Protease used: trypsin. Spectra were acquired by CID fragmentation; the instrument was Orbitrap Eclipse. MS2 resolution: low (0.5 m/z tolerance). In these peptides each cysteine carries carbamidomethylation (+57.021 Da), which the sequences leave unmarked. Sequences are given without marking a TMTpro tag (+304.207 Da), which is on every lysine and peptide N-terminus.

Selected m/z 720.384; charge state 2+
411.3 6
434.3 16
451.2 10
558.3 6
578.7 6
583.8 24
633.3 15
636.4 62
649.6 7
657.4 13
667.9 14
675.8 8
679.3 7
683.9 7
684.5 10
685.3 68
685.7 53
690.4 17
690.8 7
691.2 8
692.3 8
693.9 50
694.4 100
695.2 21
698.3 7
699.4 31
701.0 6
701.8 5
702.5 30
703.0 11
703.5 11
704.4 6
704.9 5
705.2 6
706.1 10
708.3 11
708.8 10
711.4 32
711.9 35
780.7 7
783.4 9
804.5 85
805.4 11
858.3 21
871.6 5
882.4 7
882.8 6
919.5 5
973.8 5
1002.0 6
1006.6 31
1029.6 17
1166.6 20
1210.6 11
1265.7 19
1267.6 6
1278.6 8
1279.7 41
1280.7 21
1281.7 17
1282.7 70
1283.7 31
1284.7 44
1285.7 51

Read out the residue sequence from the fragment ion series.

Precursor at m/z 720.384 and 2+, hence neutral mass 1438.753 Da.

y series, C-terminal residue first, counted from water plus a proton (19.018):
y? 411.3: +392.3 = an unresolved gap
y? 558.3: +147.0 = F
y? 657.4: +99.1 = V
y? 804.5: +147.1 = F
y? 919.5: +115.0 = D
y? 1006.6: +87.1 = S
The last y ion falls 433.2 short of MH+, which corresponds to E with the terminal +304.21

Here is the b series, read from the N-terminus and starting from a proton (1.007):
b1 434.3: +433.3 = E with the terminal +304.21
b3 636.4: +202.1 = perhaps A + M, or D + S, or T + T (order unknown)
b4 783.4: +147.0 = F
b5 882.4: +99.0 = V
b6 1029.6: +147.2 = F
b7 1166.6: +137.0 = H
b8 1265.7: +99.1 = V
What remains between the final b ion and the whole peptide (MH+, less water)? 156.1 = R

The matched peptide reads ESDFVFHVR and has a calculated mass of 1438.753 Da.

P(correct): 99%
Labelled peaks: [(411.3, "y3+"), (558.3, "y4+"), (657.4, "y5+"), (804.5, "y6+"), (919.5, "y7+"), (1006.6, "y8+"), (434.3, "b1+"), (636.4, "b3+"), (783.4, "b4+"), (882.4, "b5+"), (1029.6, "b6+"), (1166.6, "b7+"), (583.8, "b7++"), (1265.7, "b8+"), (633.3, "b8++"), (451.2, "y7-H2O++"), (711.4, "prec-H2O++"), (805.4, "y6+ isotope")]